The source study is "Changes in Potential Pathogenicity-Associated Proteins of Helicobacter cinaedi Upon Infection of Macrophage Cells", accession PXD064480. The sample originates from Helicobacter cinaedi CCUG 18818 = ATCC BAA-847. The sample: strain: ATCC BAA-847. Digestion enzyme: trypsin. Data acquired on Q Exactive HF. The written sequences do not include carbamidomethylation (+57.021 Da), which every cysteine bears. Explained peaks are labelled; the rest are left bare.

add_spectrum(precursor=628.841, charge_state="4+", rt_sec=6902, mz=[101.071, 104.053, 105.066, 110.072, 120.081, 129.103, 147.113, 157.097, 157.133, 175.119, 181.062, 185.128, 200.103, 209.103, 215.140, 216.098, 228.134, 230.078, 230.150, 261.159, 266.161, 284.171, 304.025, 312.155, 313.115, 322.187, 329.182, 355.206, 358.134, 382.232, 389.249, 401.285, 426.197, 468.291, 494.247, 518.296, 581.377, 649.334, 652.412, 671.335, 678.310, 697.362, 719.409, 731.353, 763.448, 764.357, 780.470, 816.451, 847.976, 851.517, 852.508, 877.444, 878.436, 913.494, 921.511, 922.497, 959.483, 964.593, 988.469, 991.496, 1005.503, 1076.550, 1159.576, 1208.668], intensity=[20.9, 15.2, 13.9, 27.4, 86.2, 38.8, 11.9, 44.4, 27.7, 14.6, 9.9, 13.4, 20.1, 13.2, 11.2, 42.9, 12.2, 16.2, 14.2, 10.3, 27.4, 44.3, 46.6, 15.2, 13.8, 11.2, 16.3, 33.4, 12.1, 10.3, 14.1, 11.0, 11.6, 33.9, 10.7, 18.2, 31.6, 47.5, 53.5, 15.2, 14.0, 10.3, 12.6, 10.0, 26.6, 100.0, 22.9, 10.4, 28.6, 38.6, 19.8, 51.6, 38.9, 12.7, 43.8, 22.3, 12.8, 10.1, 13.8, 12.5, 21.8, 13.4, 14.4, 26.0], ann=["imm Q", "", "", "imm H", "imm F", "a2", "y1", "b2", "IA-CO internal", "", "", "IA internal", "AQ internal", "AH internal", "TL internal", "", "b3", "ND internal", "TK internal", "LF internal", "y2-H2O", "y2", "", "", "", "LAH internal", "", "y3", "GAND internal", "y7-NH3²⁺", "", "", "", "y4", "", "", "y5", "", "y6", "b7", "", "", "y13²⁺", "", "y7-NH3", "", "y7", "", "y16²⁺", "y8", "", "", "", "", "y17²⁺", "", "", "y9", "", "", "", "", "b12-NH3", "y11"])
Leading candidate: VGANDTLFGSITKDEIAQALLAHK, high
Theoretical neutral mass: 2511.3333 Da; Share of listed intensity explained: 57%; Backbone bonds with an ion: 15 of 23; Observed mass: 2511.335 Da; Stretches of unproven order: V1-G2, N4-L7, G9-I11, T12-K13, D14-E15